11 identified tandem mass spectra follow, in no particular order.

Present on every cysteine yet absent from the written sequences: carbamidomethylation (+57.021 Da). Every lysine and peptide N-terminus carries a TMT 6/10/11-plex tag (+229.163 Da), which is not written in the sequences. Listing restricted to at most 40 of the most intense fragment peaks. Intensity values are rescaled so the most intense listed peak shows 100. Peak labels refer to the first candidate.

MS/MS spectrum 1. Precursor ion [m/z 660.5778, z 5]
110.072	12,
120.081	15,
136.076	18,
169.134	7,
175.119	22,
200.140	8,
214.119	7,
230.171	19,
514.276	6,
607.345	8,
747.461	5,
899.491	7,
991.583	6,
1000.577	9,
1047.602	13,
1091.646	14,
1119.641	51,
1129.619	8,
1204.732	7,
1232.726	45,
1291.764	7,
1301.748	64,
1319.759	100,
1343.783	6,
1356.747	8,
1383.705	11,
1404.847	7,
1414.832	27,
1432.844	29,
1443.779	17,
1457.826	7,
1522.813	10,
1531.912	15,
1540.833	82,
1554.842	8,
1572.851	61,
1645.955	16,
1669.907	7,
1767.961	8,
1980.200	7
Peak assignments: y1 +R 175.119 | y4 +TTH 514.276 | y6 +KE 1000.577 | y7 +E 1129.619 | y9 +NL 1356.747 | y10 +S 1443.779 | y11 +P 1540.833 | y13 +NL 1767.961 | b2 +KC 747.461 | b4 +PF 991.583 | b6 +GA 1119.641 | b7 +L 1232.726 | b8 +S 1319.759 | b9 +I 1432.844 | b10 +V 1531.912 | b11 +N 1645.955 | y11-H2O 1522.813 | b8-H2O 1301.748 | b9-H2O 1414.832 | a6 1091.646 | a7 1204.732 | a8 1291.764 | a9 1404.847 | internal VN 214.119 | immonium H 110.072 | immonium F 120.081 | whole tag 230.171
Candidates:
* KCPFGALSIVNLPSNLEKETTHR (0.99)
Modified residues: only the fixed ones
Precursor error: +1.5 ppm
Cleavages seen: 15 of 22
Protein match: ATP-binding cassette sub-family E member 1 (ABCE1, P61221)
Species: Homo sapiens

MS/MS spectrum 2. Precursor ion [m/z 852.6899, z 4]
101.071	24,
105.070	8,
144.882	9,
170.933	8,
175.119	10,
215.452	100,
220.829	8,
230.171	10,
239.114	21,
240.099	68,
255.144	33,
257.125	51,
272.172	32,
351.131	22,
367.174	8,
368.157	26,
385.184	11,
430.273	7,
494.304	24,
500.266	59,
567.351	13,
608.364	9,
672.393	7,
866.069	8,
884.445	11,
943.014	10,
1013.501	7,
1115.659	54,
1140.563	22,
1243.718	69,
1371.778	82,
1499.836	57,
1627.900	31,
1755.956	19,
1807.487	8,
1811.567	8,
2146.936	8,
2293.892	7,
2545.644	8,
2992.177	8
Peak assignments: y1 +R 175.119 | y2 +P 272.172 | y4 +PM 500.266 | y7 +QQQ 884.445 | y9 +QQ 1140.563 | b4²⁺ 430.273 | b5²⁺ +Q 494.304 | b6 +Q 1115.659 | b7 +Q 1243.718 | b8 +Q 1371.778 | b9 +Q 1499.836 | b10 +Q 1627.900 | b11 +Q 1755.956 | y2-NH3 255.144 | internal QQ 257.125 | internal QQQ 385.184 | immonium Q 101.071 | whole tag 230.171
Candidates:
* GKSQQQQQQQQQQQQQQQQQPMPR (0.99)
Modified residues: only the fixed ones
Precursor error: +0.8 ppm
Cleavages seen: 13 of 23
Protein match: Nuclear receptor corepressor 2 (NCOR2, Q9Y618)
Species: Homo sapiens

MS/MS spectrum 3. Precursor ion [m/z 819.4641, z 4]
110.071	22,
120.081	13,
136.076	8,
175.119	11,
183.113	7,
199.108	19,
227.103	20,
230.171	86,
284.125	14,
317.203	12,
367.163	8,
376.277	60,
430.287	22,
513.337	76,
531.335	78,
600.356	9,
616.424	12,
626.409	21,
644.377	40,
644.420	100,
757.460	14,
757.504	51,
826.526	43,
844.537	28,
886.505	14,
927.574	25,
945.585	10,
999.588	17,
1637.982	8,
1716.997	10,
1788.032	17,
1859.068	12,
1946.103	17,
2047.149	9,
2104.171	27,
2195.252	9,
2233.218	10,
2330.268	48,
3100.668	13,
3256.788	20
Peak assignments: y1 +K 376.277 | y2 +H 513.337 | y3 +M 644.377 | y4 +I 757.460 | y5 +E 886.505 | y6 +L 999.588 | y8²⁺ +SI 600.356 | y10 +CK 1716.997 | y11 +A 1788.032 | y12 +A 1859.068 | y13 +S 1946.103 | y14 +T 2047.149 | y15 +G 2104.171 | y16 +E 2233.218 | y17 +P 2330.268 | b1 +S 317.203 | b2 +I 430.287 | b3 +T 531.335 | b4 +I 644.420 | b5 +L 757.504 | b6 +S 844.537 | b7 +T 945.585 | b4-H2O 626.409 | b6-H2O 826.526 | b7-H2O 927.574 | a4 616.424 | internal TP 199.108 | internal PE 227.103 | internal PEG 284.125 | immonium H 110.071 | whole tag 230.171
Candidates:
* SITILSTPEGTSAACKSILEIMHK (0.99)
Modified residues: only the fixed ones
Precursor error: -0.4 ppm
Cleavages seen: 21 of 23
Protein match: Insulin-like growth factor 2 mRNA-binding protein 3 (IGF2BP3, O00425)
Species: Homo sapiens

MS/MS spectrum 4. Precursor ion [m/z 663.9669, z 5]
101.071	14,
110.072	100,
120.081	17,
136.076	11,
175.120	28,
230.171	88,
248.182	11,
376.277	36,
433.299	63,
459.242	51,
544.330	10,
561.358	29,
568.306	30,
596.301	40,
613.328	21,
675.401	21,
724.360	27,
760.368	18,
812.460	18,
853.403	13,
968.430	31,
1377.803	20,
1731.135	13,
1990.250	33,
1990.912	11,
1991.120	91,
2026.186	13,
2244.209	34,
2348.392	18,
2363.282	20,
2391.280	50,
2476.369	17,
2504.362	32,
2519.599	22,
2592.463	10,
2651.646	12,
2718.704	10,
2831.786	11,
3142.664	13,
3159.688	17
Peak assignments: y1 +K 376.277 | y2 +G 433.299 | y3 +Q 561.358 | y4 +N 675.401 | y5 +H 812.460 | y13 2348.392 | y15 +ED 2592.463 | b2 +ND 459.242 | b3 +H 596.301 | b4 +Q 724.360 | b5 +E 853.403 | b6 +D 968.430 | b12 2244.209 | b13 +F 2391.280 | b14 +L 2504.362 | y3-NH3 544.330 | a3 568.306 | a13 2363.282 | a14 2476.369 | immonium Q 101.071 | immonium H 110.072 | immonium F 120.081 | whole tag 230.171
Candidates:
* NDHQEDFWKVKEFLHNQGK (0.99)
Modified residues: only the fixed ones
Precursor error: +0.3 ppm
Cleavages seen: 12 of 18
Protein match: Aminopeptidase B (RNPEP, Q9H4A4)
Species: Homo sapiens

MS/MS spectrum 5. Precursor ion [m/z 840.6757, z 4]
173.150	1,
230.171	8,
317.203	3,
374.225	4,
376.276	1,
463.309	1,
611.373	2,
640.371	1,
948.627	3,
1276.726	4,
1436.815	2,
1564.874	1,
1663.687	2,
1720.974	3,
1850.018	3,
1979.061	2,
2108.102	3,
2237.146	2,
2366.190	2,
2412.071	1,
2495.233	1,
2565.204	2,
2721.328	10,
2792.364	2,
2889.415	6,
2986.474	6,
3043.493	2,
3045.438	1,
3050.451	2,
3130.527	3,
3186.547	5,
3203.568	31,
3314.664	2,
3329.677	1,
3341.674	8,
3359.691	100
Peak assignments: y1 +K 376.276 | y2 +S 463.309 | y4 +QK 948.627 | y9 1436.815 | y10 +Q 1564.874 | y11 +R 1720.974 | y12 +E 1850.018 | y13 +E 1979.061 | y14 +E 2108.102 | y15 +E 2237.146 | y16 +E 2366.190 | y17 +E 2495.233 | y19 +PE 2721.328 | y20 +A 2792.364 | y21 +P 2889.415 | y22 +P 2986.474 | y23 +G 3043.493 | b1 +S 317.203 | b2 +G 374.225 | b20 2412.071 | p 3359.691 | whole tag 230.171
Candidates:
* SGPPAPEEEEEEERQSGNTEQKSK (0.99)
Modified residues: only the fixed ones
Precursor error: +0.1 ppm
Cleavages seen: 17 of 23
Protein match: Sister chromatid cohesion protein PDS5 homolog B (PDS5B, Q9NTI5)
Species: Homo sapiens

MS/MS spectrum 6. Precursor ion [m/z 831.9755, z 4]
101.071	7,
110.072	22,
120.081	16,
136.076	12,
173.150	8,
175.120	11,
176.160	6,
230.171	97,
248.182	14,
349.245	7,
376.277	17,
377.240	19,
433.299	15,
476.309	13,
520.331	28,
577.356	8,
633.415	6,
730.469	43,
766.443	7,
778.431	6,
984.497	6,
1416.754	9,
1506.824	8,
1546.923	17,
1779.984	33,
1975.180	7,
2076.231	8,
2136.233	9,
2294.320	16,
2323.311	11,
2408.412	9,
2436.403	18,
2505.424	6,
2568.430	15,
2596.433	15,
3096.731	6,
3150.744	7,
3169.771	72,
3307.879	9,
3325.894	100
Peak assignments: y1 +K 376.277 | y2 +G 433.299 | y3 +S 520.331 | y4 +L 633.415 | y5 +P 730.469 | y9 1546.923 | y12 +GKD 2076.231 | b1 +F 377.240 | b2 +V 476.309 | b3 +T 577.356 | b5 +SN 778.431 | b13 2136.233 | a1 349.245 | immonium Q 101.071 | immonium F 120.081 | whole tag 230.171
Candidates:
* FVTSNTQELGKDKWLCPLSGK (0.99)
Modified residues: only the fixed ones
Precursor error: +0.2 ppm
Cleavages seen: 12 of 20
Protein match: Serrate RNA effector molecule homolog (SRRT, Q9BXP5)
Species: Homo sapiens

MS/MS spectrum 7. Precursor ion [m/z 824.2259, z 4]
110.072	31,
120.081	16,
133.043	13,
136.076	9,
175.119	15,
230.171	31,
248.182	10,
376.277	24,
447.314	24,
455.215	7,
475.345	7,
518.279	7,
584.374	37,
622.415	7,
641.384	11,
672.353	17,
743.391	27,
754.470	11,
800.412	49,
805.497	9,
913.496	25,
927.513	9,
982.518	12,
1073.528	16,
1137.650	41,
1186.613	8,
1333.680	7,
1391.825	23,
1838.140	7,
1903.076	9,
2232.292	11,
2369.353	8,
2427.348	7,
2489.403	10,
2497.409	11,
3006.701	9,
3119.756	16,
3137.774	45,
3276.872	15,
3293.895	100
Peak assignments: y1 +R 175.119 | y7 805.497 | y11 1391.825 | y18 2427.348 | b5 641.384 | b6 +L 754.470 | b14 1903.076 | b18 2489.403 | b23 3006.701 | b24 +L 3119.756 | p 3293.895 | immonium F 120.081 | immonium Y 136.076 | whole tag 230.171
Candidates:
* GPSGLLLYNGQKTDGKGDFVSLALR (0.90)
Modified residues: only the fixed ones
Precursor error: -0.2 ppm
Cleavages seen: 7 of 24
Protein match: Agrin (AGRN, O00468)
Species: Homo sapiens

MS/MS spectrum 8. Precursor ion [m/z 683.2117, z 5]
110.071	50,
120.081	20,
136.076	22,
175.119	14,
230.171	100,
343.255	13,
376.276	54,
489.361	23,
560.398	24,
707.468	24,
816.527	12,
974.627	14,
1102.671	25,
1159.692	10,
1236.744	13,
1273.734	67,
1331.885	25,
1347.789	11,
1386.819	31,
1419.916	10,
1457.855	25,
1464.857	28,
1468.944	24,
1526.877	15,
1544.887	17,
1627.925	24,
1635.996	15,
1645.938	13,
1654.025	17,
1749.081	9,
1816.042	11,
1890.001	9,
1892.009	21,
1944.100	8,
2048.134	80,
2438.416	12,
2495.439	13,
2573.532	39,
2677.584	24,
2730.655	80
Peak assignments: y1 +K 376.276 | y2 +L 489.361 | y3 +A 560.398 | y4 +F 707.468 | y7 +GPI 974.627 | y8 +K 1331.885 | y9 +H 1468.944 | y11 +GQ 1654.025 | b1 +I 343.255 | b5 1102.671 | b6 +G 1159.692 | b7 +N 1273.734 | b8 +L 1386.819 | b9 +A 1457.855 | b10 +S 1544.887 | b11 +T 1645.938 | b13 +LG 1816.042 | b14 +Q 1944.100 | b16 +HK 2438.416 | b17 +G 2495.439 | b10-H2O 1526.877 | b11-H2O 1627.925 | immonium H 110.071 | immonium F 120.081 | whole tag 230.171
Candidates:
* IWTKDGNLASTLGQHKGPIFALK (0.99)
Modified residues: only the fixed ones
Precursor error: +0.2 ppm
Cleavages seen: 18 of 22
Protein match: F-box-like/WD repeat-containing protein TBL1XR1 (TBL1XR1, Q9BZK7)
Species: Homo sapiens

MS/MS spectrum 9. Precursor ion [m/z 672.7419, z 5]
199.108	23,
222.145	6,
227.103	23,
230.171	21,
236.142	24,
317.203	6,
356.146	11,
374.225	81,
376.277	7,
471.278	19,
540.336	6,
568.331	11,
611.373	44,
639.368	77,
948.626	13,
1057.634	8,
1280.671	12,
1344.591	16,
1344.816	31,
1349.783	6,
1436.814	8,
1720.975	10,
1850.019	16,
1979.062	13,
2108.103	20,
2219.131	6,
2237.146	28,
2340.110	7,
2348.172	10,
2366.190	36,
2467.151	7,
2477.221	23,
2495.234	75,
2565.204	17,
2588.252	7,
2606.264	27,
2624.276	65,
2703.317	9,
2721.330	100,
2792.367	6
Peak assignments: y1 +K 376.277 | y4 +QKS 948.626 | y8 1349.783 | y9 +S 1436.814 | y11 +RQ 1720.975 | y12 +E 1850.019 | y13 +E 1979.062 | y14 +E 2108.103 | y15 +E 2237.146 | y16 +E 2366.190 | y17 +E 2495.234 | y18 +E 2624.276 | y19 +P 2721.330 | y20 +A 2792.367 | b1 +S 317.203 | b2 +G 374.225 | b3 +P 471.278 | b4 +P 568.331 | b5 +A 639.368 | y15-H2O 2219.131 | y16-H2O 2348.172 | y17-H2O 2477.221 | y18-H2O 2606.264 | y19-H2O 2703.317 | a4 540.336 | a5 611.373 | internal PE-CO 199.108 | internal PE 227.103 | internal PEE 356.146 | whole tag 230.171
Candidates:
* SGPPAPEEEEEEERQSGNTEQKSK (0.99)
Modified residues: only the fixed ones
Precursor error: -0.1 ppm
Cleavages seen: 17 of 23
Protein match: Sister chromatid cohesion protein PDS5 homolog B (PDS5B, Q9NTI5)
Species: Homo sapiens

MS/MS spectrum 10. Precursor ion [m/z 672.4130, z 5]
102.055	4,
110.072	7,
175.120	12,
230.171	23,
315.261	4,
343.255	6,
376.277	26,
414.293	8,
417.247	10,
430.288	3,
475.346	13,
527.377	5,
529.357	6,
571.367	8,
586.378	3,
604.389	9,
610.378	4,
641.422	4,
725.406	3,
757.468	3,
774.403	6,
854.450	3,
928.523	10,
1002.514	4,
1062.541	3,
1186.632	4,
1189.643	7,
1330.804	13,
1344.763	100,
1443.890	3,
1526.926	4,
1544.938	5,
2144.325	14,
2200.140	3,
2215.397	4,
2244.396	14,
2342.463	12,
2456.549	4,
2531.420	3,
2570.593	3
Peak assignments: y1 +K 376.277 | y2 +V 475.346 | y3 +E 604.389 | b2 +SL 430.288 | b3 +V 529.357 | b5 +LD 757.468 | b8 +TKD 1330.804 | b9 +L 1443.890 | b10 +T 1544.938 | b13 +IEK 2144.325 | b15 +VV 2342.463 | y3-H2O 586.378 | b10-H2O 1526.926 | immonium E 102.055 | whole tag 230.171
Candidates:
* SLVLDTKDLTIEKVVINGQEVK (0.98)
Modified residues: only the fixed ones
Precursor error: -0.6 ppm
Cleavages seen: 11 of 21
Protein match: Leukotriene A-4 hydrolase (LTA4H, P09960)
Species: Homo sapiens

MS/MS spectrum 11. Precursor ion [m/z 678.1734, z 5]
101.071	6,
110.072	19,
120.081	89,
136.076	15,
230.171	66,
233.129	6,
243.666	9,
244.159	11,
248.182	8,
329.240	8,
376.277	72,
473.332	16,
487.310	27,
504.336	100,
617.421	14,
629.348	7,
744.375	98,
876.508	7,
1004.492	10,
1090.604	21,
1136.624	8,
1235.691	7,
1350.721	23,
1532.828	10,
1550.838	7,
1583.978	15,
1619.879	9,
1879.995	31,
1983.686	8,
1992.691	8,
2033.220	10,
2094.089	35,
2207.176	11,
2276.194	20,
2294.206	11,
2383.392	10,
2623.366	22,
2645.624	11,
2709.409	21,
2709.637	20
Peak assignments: y1 +K 376.277 | y2 +Q 504.336 | y3 +I 617.421 | b1 +V 329.240 | b4 +NGE 629.348 | b5 +D 744.375 | b7 +PY 1004.492 | b12 1879.995 | b14 +VD 2094.089 | b15 +I 2207.176 | b16 +S 2294.206 | b19 +LTD 2623.366 | y2-NH3 487.310 | y2-NH3²⁺ 244.159 | b16-H2O 2276.194 | internal PHKFH 876.508 | immonium Q 101.071 | immonium H 110.072 | immonium F 120.081 | immonium Y 136.076 | whole tag 230.171
Candidates:
* VNGEDPYPHKFHVDISLTDFIQK (0.99)
Modified residues: only the fixed ones
Precursor error: +0.8 ppm
Cleavages seen: 12 of 22
Protein match: Lysine--tRNA ligase (KARS1, Q15046)
Species: Homo sapiens

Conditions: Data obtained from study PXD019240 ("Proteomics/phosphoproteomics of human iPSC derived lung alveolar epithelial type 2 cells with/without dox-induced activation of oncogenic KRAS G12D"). Material from Homo sapiens was analysed. Protease: trypsin. The instrument was Q Exactive HF-X. Charge deconvolution was applied to those fragments whose charge was readable.